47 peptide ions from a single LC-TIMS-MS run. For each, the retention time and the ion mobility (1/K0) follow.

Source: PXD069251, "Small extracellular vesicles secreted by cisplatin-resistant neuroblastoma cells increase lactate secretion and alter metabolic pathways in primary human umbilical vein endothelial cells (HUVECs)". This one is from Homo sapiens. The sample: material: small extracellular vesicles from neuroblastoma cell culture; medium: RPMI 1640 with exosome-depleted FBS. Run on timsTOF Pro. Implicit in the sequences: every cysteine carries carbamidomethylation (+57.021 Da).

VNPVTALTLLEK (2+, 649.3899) RT 46.0 min; 1/K0 = 0.939
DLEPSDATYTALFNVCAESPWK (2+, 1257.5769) RT 53.4 min; 1/K0 = 1.294
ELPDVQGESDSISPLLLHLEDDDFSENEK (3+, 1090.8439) RT 50.2 min; 1/K0 = 1.061
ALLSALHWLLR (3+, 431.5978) RT 50.5 min; 1/K0 = 0.778
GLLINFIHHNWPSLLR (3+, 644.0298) RT 48.2 min; 1/K0 = 0.949
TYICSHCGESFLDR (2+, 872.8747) RT 23.8 min; 1/K0 = 1.123
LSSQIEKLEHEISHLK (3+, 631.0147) RT 32.9 min; 1/K0 = 0.897
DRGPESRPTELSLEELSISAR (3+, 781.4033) RT 34.1 min; 1/K0 = 0.950
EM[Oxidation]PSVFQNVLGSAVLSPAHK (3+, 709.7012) RT 43.2 min; 1/K0 = 1.011
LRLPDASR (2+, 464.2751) RT 15.3 min; 1/K0 = 0.815
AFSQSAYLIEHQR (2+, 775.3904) RT 22.5 min; 1/K0 = 1.095
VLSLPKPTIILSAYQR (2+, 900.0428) RT 43.6 min; 1/K0 = 1.154
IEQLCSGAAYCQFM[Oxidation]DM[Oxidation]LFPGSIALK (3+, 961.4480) RT 51.0 min; 1/K0 = 1.019
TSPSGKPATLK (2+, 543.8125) RT 8.0 min; 1/K0 = 0.862
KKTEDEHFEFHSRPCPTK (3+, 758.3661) RT 10.0 min; 1/K0 = 0.966
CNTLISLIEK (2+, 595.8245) RT 40.0 min; 1/K0 = 0.906
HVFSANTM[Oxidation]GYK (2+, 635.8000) RT 12.6 min; 1/K0 = 0.932
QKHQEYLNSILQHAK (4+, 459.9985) RT 19.7 min; 1/K0 = 0.791
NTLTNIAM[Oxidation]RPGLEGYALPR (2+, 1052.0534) RT 35.0 min; 1/K0 = 1.208
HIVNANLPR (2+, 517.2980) RT 14.6 min; 1/K0 = 0.869
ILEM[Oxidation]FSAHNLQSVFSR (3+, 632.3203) RT 40.1 min; 1/K0 = 0.840
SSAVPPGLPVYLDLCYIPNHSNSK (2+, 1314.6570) RT 46.7 min; 1/K0 = 1.323
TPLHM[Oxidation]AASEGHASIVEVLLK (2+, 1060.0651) RT 34.0 min; 1/K0 = 1.276
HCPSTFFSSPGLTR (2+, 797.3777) RT 26.8 min; 1/K0 = 1.049
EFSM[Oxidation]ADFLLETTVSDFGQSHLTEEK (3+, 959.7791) RT 50.9 min; 1/K0 = 1.085
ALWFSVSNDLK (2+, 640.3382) RT 42.9 min; 1/K0 = 0.962
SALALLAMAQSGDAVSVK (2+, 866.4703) RT 46.0 min; 1/K0 = 1.205
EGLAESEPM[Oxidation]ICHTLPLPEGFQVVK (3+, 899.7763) RT 44.2 min; 1/K0 = 0.976
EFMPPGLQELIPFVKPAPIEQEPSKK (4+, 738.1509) RT 52.1 min; 1/K0 = 1.003
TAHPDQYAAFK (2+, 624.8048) RT 14.6 min; 1/K0 = 0.923
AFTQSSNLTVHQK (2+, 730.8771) RT 13.6 min; 1/K0 = 1.050
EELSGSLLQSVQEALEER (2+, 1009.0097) RT 54.7 min; 1/K0 = 1.181
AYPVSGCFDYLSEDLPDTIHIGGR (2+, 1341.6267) RT 47.9 min; 1/K0 = 1.323
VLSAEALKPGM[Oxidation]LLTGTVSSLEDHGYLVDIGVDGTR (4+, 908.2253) RT 52.8 min; 1/K0 = 1.139
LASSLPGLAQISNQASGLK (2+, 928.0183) RT 41.1 min; 1/K0 = 1.248
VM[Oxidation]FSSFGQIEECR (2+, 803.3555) RT 33.0 min; 1/K0 = 1.042
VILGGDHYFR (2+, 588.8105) RT 24.2 min; 1/K0 = 0.948
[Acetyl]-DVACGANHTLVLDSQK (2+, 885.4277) RT 24.2 min; 1/K0 = 1.117
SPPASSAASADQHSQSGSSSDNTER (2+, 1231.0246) RT 9.3 min; 1/K0 = 1.248
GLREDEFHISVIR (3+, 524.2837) RT 28.9 min; 1/K0 = 0.830
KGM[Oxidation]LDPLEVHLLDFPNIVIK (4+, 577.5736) RT 51.3 min; 1/K0 = 0.854
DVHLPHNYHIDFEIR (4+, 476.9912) RT 32.7 min; 1/K0 = 0.821
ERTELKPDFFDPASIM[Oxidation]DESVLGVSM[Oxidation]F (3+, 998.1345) RT 52.5 min; 1/K0 = 1.015
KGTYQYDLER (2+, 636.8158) RT 14.4 min; 1/K0 = 0.944
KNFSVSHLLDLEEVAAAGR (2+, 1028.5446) RT 39.9 min; 1/K0 = 1.206
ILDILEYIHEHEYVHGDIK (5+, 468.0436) RT 43.0 min; 1/K0 = 0.797
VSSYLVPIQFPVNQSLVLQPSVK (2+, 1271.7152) RT 54.8 min; 1/K0 = 1.349